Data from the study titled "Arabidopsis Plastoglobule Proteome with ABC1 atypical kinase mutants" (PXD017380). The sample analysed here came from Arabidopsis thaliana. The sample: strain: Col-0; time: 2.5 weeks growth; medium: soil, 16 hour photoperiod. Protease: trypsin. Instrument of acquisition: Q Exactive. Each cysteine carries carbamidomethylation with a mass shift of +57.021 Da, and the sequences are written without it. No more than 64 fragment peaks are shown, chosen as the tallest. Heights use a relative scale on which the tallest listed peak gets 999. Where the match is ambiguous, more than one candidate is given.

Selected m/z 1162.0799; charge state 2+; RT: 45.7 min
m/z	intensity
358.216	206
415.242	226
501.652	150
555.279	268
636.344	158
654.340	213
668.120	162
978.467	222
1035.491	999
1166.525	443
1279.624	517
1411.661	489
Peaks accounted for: 555.279 b6-H2O | 654.340 b7-H2O | 978.467 y12 | 1035.491 y13 | 1166.525 y14 | 1279.624 y15
Plausible peptides: {"EAVTATVLQMLMGGGGSFSAGGPGK": "60%", "something else": "40%"}
Observed mass: 2322.145 Da